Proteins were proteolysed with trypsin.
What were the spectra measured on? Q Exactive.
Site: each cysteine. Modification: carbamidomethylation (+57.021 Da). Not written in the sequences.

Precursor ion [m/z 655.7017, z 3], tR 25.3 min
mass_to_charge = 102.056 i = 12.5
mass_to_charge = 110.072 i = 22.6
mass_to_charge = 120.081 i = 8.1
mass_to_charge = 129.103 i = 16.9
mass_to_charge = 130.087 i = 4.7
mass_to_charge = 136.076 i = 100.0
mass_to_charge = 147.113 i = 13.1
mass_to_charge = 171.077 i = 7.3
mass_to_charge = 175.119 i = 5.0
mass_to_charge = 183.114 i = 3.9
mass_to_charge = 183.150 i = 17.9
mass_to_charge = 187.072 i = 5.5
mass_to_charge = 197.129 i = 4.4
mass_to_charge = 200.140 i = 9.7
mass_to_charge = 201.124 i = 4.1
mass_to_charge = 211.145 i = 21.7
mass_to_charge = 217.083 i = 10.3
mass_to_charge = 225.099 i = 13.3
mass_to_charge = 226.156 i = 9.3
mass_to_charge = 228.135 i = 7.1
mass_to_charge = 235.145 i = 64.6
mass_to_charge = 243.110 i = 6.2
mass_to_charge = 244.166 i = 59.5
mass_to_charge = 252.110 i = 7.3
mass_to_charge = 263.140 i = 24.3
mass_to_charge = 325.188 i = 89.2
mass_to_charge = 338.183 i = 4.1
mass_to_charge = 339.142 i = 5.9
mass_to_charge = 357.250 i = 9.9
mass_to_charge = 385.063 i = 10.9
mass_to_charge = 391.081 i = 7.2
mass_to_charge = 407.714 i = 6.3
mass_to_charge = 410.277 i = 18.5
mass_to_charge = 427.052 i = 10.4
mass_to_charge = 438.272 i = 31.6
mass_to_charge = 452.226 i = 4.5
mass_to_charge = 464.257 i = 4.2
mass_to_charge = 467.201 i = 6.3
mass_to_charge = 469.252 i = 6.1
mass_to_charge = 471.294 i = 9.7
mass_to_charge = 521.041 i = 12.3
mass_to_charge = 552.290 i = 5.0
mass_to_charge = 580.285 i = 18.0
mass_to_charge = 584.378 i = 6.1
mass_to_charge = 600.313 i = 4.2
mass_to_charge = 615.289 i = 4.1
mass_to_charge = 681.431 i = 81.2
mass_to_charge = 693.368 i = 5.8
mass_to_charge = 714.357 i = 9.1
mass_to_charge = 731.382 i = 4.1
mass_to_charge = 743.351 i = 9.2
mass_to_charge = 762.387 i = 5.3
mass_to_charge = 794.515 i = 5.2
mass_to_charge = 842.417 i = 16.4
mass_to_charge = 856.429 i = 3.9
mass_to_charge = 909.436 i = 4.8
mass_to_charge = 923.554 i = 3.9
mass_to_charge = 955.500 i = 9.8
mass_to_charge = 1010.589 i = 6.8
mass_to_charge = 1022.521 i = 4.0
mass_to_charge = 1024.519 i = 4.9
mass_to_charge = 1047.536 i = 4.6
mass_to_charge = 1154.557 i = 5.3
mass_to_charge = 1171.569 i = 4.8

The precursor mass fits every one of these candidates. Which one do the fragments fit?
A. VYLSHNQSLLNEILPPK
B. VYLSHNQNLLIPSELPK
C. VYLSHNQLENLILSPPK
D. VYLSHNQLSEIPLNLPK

Candidate D. Matched b and y ions per candidate: 7 for A, 7 for B, 8 for C and 15 for D.

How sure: almost certain, 99%
Peak labels: 136.076 -> imm(Y), 325.188 -> int PLN, 681.431 -> y6, 235.145 -> a2, 244.166 -> y2, 438.272 -> int IPLN, 263.140 -> b2, 110.072 -> imm(H), 211.145 -> int IP, 183.150 -> int IP-CO, 129.103 -> y1-H2O, 842.417 -> b7, 225.099 -> int SH, 147.113 -> y1, 102.056 -> imm(E), 217.083 -> int SE, 357.250 -> y3, 955.500 -> b8, 200.140 -> int LN-CO, 471.294 -> y4, 226.156 -> y2-H2O, 714.357 -> b6, 252.110 -> int HN, 228.135 -> int LN, 1010.589 -> y9, 467.201 -> int SHNQ, 243.110 -> int NQ, 469.252 -> b8-H2O^2, 584.378 -> y5, 339.142 -> int SHN, 1154.557 -> b10-NH3, 794.515 -> y7, 1024.519 -> b9-H2O, 1171.569 -> b10, 130.087 -> y1-NH3, 452.226 -> int LSHN, 600.313 -> b5, 338.183 -> int LSH, 201.124 -> int LS, 183.114 -> int LS-H2O, 923.554 -> y8